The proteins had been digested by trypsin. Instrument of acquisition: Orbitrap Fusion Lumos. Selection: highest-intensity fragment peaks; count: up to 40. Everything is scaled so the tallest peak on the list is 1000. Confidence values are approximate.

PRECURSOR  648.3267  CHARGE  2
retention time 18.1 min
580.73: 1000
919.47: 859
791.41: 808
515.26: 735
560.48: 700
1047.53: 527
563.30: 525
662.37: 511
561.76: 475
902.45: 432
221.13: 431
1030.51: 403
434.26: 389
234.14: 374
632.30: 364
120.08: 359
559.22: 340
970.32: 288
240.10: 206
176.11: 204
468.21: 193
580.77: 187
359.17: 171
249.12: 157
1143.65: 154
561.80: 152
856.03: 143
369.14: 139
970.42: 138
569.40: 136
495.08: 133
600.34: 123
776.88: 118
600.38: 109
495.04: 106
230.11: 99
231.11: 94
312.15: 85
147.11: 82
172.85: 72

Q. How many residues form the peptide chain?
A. It contains 11 residues.

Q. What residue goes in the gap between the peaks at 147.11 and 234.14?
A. Spacing 87.03 -> serine (S), residue mass 87.03.

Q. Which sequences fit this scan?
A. FTQQEVETVSK, probability 0.99

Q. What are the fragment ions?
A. 120.08 is imm F, 147.11 is y1, 221.13 is a2, 230.11 is TQ internal, 231.11 is b2-H2O, 234.14 is y2, 249.12 is b2, 359.17 is b3-H2O, 434.26 is y4, 515.26 is y9-H2O²⁺, 563.30 is y5, 662.37 is y6, 791.41 is y7, 902.45 is y8-NH3, 919.47 is y8, 1030.51 is y9-NH3, 1047.53 is y9

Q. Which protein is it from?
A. Ankyrin repeat-containing protein (SS50377_13044, V6LT72), residues 257 to 267.

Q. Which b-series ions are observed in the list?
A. b2.

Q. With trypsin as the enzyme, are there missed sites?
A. No.